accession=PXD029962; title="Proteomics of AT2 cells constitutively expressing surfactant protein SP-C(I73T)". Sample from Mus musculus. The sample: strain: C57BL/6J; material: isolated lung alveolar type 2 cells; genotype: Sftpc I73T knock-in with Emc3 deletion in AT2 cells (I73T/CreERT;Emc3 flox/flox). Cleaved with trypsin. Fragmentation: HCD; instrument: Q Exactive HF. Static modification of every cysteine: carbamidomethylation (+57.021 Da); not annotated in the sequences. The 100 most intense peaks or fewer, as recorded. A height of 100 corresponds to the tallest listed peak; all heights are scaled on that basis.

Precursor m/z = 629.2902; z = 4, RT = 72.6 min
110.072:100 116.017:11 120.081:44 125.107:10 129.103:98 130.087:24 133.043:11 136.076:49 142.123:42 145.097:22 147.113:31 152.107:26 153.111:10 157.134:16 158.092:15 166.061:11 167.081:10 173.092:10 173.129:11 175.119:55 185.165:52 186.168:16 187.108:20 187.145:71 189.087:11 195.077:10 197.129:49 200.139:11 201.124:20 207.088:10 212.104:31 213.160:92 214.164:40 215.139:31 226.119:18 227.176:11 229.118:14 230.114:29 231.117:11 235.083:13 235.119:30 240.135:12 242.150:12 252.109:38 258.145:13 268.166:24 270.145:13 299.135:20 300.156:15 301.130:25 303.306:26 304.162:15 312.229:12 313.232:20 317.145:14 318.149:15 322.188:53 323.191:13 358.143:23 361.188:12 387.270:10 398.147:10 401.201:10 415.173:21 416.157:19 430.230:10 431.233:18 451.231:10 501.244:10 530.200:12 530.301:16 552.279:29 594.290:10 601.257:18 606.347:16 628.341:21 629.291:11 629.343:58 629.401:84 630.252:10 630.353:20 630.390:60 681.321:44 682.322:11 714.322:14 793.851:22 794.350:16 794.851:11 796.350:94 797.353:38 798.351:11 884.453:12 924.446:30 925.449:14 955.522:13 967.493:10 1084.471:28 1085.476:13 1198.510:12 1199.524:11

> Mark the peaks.
175.12 -> y1 +R, 322.19 -> y2 +F, 451.23 -> y3 +E, 226.12 -> y3 2+, 552.28 -> y4 +T, 681.32 -> y5 +E, 796.35 -> y6 +D, 924.45 -> y7 +K, 1084.47 -> y8 +C, 1198.51 -> y9 +N, 793.85 -> y13 2+, 215.14 -> b2 +LT, 158.09 -> y1-NH3, 197.13 -> b2-H2O, 268.17 -> b3-H2O, 187.15 -> a2, 629.29 -> precursor 4+, 299.14 -> NPS internal, 300.16 -> ALD internal, 401.20 -> TALD internal, 415.17 -> YHN internal, 416.16 -> DYH internal, 530.20 -> DYHN internal, 110.07 -> imm. H, 120.08 -> imm. F, 133.04 -> imm. C(cam), 136.08 -> imm. Y, 323.19 -> y2 isotope, 682.32 -> y5 isotope, 794.35 -> y13 2+ isotope, 794.85 -> y13 2+ 2nd isotope, 797.35 -> y6 isotope, 798.35 -> y6 2nd isotope, 925.45 -> y7 isotope, 1085.48 -> y8 isotope

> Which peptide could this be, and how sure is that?
LTALDYHNPSGFNCKDETEFR 99%

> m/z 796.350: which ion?
That peak, m/z 796.350, is y6: the last 6 residues (DETEFR), charge 1+.

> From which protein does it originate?
RNA transcription, translation and transport factor protein (RTRAF, Q9CQE8), residues 6 to 26.